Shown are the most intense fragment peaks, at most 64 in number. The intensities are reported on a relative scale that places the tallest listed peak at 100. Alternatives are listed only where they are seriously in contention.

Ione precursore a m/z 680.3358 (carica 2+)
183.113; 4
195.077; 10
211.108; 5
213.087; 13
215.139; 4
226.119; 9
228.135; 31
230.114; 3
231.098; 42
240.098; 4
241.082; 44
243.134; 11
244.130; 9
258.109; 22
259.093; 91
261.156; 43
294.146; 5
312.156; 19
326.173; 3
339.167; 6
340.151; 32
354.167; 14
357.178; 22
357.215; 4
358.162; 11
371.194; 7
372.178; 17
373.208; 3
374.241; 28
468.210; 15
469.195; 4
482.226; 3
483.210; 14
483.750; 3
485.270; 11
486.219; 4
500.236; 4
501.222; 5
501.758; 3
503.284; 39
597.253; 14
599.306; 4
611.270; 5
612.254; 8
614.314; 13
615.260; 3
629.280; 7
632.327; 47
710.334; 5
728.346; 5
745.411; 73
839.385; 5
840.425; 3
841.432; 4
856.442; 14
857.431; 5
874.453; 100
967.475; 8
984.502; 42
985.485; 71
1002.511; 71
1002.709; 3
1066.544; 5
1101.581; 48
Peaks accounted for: 261.156 is y2 +NK; 374.241 is y3 +L; 503.284 is y4 +E; 632.327 is y5 +E; 745.411 is y6 +L; 373.208 is y6^2; 874.453 is y7 +E; 1002.511 is y8 +Q; 501.758 is y8^2; 1101.581 is y9 +V; 259.093 is b2 +EE; 358.162 is b3 +V; 486.219 is b4 +Q; 615.260 is b5 +E; 728.346 is b6 +L; 244.130 is y2-17; 357.215 is y3-17; 485.270 is y4-18; 614.314 is y5-18; 856.442 is y7-18; 857.431 is y7-17; 984.502 is y8-18; 985.485 is y8-17; 241.082 is b2-18; 340.151 is b3-18; 468.210 is b4-18; 469.195 is b4-17; 597.253 is b5-18; 710.334 is b6-18; 839.385 is b7-18; 231.098 is a2; 215.139 is internal-EL-28; 228.135 is internal-VQ; 230.114 is internal-QE-28; 240.098 is internal-QE-18; 243.134 is internal-EL; 258.109 is internal-QE; 339.167 is internal-EVQ-18; 354.167 is internal-ELE-18; 357.178 is internal-EVQ; 371.194 is internal-QEL; 372.178 is internal-ELE; 500.236 is internal-QELE; 501.222 is internal-ELEE
Top hit: EEVQELEELNK
Est. probability: 0.50
Close rivals: EEVQEIEELNK (0.50)
The sequence fits with Ile and with Leu.
Precursor neutral mass: 1358.657 Da

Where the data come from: The sample originates from Saccharomyces cerevisiae. Recorded for this sample: material: affinity pull-down eluate. Cleavage enzyme: trypsin. For these measurements the instrument was Orbitrap Fusion Lumos. Where isotope peaks gave a fragment's charge, it was converted to its singly charged m/z.